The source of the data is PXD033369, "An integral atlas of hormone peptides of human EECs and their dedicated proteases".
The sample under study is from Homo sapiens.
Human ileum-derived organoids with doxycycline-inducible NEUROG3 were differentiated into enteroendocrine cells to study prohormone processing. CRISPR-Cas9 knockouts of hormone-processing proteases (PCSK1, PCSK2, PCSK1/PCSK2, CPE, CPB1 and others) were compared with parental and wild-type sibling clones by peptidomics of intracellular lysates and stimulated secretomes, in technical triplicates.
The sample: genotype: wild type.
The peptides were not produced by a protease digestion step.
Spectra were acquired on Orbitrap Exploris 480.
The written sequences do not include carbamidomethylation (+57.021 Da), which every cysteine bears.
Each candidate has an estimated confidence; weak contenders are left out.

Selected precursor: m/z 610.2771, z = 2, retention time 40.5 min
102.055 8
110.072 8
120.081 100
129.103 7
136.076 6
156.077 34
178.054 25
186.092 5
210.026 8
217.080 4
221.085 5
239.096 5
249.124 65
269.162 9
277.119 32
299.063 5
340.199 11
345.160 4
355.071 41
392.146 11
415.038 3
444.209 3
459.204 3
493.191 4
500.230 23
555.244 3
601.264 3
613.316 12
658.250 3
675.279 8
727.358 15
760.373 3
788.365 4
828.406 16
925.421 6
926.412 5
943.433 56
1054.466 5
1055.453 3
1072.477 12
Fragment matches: 156.08 is y1 | 269.16 is y2 | 340.20 is y3 | 500.23 is y4 | 613.32 is y5 | 727.36 is y6 | 828.41 is y7 | 943.43 is y8 | 1072.48 is y9 | 277.12 is b2 | 392.15 is b3 | 493.19 is b4 | 925.42 is y8-H2O | 926.41 is y8-NH3 | 1054.47 is y9-H2O | 1055.45 is y9-NH3 | 249.12 is a2 | 345.16 is int(LCA) | 444.21 is int(DTNL) | 459.20 is int(NLCA) | 102.06 is E immonium | 110.07 is H immonium | 120.08 is F immonium
Assignment: FEDTNLCAIH
Confidence: confident, 99%
Competing matches: none
Theoretical neutral mass: 1218.5339 Da; Intensity explained: 76%; Bond coverage: 9 of 9; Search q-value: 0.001; Precursor neutral mass: 1218.540 Da